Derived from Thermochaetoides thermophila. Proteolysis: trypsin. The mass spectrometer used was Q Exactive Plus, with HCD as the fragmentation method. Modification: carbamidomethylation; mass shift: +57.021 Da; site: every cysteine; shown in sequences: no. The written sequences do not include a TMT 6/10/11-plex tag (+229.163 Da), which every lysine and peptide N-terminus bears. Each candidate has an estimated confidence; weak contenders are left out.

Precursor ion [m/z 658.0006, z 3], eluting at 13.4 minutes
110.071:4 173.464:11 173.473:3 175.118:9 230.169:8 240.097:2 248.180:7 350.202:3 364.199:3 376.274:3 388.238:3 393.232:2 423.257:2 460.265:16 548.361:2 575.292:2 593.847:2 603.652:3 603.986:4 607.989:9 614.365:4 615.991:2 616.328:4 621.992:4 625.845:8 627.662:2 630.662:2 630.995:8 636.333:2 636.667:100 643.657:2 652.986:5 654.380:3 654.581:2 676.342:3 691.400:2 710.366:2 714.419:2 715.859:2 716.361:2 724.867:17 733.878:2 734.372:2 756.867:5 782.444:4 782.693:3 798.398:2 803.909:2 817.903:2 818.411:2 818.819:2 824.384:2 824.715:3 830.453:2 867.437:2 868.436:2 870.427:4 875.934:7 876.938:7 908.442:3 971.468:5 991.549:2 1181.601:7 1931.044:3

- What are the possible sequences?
  M[Oxidation]EREPLTGHTDWVR [99%]

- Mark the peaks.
  175.12 [y(1)], 460.27 [y(3)], 575.29 [y(4)], 676.34 [y(5)], 870.43 [y(7)], 971.47 [y(8)], 1181.60 [y(10)], 733.88 [y(12)^2], 798.40 [y(13)^2], 756.87 [b(11)^2], 724.87 [y(12)-H2O^2], 636.67 [precursor-CH4SO^3], 110.07 [immonium H], 230.17 [whole tag]

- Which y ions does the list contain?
  y1, y3, y4, y5, y7, y8, y10, y12 and y13.